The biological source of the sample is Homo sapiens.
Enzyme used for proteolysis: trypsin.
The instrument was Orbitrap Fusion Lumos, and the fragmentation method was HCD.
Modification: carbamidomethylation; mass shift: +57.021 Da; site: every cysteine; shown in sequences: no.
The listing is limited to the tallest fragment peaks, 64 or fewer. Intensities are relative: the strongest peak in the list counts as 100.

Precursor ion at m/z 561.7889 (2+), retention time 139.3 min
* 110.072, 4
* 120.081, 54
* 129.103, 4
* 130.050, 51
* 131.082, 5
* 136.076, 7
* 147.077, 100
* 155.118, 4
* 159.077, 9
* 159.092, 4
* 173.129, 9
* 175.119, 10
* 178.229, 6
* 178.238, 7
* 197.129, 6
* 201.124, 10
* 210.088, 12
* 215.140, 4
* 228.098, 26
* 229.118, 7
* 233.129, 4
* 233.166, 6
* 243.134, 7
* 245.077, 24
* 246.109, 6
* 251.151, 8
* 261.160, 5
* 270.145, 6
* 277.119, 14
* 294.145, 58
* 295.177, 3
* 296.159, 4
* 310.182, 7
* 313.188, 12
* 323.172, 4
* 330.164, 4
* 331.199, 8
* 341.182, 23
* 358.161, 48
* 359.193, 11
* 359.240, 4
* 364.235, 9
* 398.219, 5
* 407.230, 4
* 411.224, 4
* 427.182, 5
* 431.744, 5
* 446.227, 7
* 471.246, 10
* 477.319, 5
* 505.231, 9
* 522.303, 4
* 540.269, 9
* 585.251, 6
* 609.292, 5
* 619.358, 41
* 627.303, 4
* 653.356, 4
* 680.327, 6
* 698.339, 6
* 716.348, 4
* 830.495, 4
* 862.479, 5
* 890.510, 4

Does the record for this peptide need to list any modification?
Negative.

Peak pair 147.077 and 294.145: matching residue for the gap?
The observed gap, 147.068, agrees with the residue mass of phenylalanine (F), 147.068.

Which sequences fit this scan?
ASSIIDELFQ [99%]

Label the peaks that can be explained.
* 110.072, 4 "?"
* 120.081, 54 "F immonium"
* 129.103, 4 "?"
* 130.050, 51 "y1-NH3"
* 131.082, 5 "a2"
* 136.076, 7 "?"
* 147.077, 100 "y1"
* 155.118, 4 "?"
* 159.077, 9 "b2"
* 159.092, 4 "?"
* 173.129, 9 "internal SI-CO"
* 175.119, 10 "?"
* 178.229, 6 "?"
* 178.238, 7 "?"
* 197.129, 6 "?"
* 201.124, 10 "internal SI"
* 210.088, 12 "?"
* 215.140, 4 "internal EL-CO"
* 228.098, 26 "b3-H2O"
* 229.118, 7 "internal ID"
* 233.129, 4 "?"
* 233.166, 6 "internal LF-CO"
* 243.134, 7 "internal EL"
* 245.077, 24 "internal DE"
* 246.109, 6 "b3"
* 251.151, 8 "?"
* 261.160, 5 "internal LF"
* 270.145, 6 "?"
* 277.119, 14 "y2-NH3"
* 294.145, 58 "y2"
* 295.177, 3 "?"
* 296.159, 4 "?"
* 310.182, 7 "?"
* 313.188, 12 "?"
* 323.172, 4 "?"
* 330.164, 4 "?"
* 331.199, 8 "a4"
* 341.182, 23 "b4-H2O"
* 358.161, 48 "internal IDE"
* 359.193, 11 "b4"
* 359.240, 4 "?"
* 364.235, 9 "?"
* 398.219, 5 "?"
* 407.230, 4 "y3"
* 411.224, 4 "?"
* 427.182, 5 "?"
* 431.744, 5 "?"
* 446.227, 7 "?"
* 471.246, 10 "internal IIDE"
* 477.319, 5 "?"
* 505.231, 9 "internal DELF"
* 522.303, 4 "?"
* 540.269, 9 "?"
* 585.251, 6 "?"
* 609.292, 5 "?"
* 619.358, 41 "?"
* 627.303, 4 "?"
* 653.356, 4 "?"
* 680.327, 6 "?"
* 698.339, 6 "b7-H2O"
* 716.348, 4 "b7"
* 830.495, 4 "?"
* 862.479, 5 "?"
* 890.510, 4 "?"